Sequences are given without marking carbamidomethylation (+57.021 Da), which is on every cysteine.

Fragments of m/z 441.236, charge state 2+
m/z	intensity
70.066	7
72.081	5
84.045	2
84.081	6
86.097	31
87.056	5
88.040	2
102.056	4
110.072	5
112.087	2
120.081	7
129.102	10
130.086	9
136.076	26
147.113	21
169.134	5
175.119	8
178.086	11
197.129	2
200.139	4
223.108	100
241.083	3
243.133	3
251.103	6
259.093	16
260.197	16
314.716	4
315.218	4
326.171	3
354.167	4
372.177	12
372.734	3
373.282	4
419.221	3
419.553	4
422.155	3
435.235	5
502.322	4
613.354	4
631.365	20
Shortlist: {"SYEEIIK": 0.99}
Intensity explained: 77%
Bonds covered: 5 of 6
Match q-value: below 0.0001
Protein: Geranylgeranyl transferase type-2 subunit alpha (CELE_M57.2, Q9TYY0)
Position in protein: 409-415
Observed mass: 880.457 Da
Order not fixed by the main ion series: S1-Y2
Marked peaks: 84.045 [imm E-H2O], 84.081 [imm K-NH3], 86.097 [imm L/I], 102.056 [imm E], 129.102 [y1-H2O+], 130.086 [y1-NH3+], 136.076 [imm Y], 147.113 [y1+], 223.108 [a2+], 241.083 [internal EE-H2O], 243.133 [internal EI], 251.103 [b2+], 259.093 [internal EE], 260.197 [y2+], 354.167 [internal EEI-H2O], 372.177 [internal EEI], 373.282 [y3+], 422.155 [internal YEE], 502.322 [y4+], 613.354 [y5-H2O+], 631.365 [y5+]

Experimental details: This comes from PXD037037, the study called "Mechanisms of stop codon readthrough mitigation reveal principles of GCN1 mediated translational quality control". Species in the dataset: Caenorhabditis elegans and Homo sapiens. The digest was prepared with trypsin. How were the spectra acquired? On Q Exactive HF, using HCD.